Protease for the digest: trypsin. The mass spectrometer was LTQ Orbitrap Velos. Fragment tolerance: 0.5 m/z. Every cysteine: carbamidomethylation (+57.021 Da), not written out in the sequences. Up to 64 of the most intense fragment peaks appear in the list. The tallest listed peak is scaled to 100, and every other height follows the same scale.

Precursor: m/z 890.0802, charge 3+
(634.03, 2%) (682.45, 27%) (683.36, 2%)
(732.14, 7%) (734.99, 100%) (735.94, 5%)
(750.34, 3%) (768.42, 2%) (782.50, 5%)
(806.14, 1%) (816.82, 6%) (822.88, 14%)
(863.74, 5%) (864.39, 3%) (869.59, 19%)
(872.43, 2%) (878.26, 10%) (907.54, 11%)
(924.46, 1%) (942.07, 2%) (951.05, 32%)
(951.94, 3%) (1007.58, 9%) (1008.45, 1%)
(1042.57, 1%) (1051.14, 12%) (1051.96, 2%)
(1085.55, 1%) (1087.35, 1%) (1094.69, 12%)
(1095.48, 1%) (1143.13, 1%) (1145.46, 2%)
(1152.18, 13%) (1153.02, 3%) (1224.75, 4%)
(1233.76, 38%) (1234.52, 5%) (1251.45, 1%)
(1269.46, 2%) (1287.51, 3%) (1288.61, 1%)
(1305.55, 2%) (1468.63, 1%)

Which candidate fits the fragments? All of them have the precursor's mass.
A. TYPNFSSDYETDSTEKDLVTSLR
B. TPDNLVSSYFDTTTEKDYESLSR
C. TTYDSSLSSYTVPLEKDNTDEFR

Selected: C, TTYDSSLSSYTVPLEKDNTDEFR. In terms of matched b and y ions, the counts are 2 for A, 1 for B and 17 for C.

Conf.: very strong, 99%
Identified fragments:
- 682.45: y11 2+
- 732.14: y12 2+
- 782.50: y13 2+
- 863.74: y14 2+
- 907.54: y15 2+
- 951.05: y16 2+
- 1007.58: y17 2+
- 1051.14: y18 2+
- 1094.69: y19 2+
- 1152.18: y20 2+
- 1233.76: y21 2+
- 1305.55: b12
- 1224.75: y21-H2O 2+
- 750.34: b7-H2O
- 1287.51: b12-H2O
- 822.88: b15 2+ or y21 3+
- 878.26: y7-H2O or b16-H2O 2+
- 1288.61: b12-H2O isotope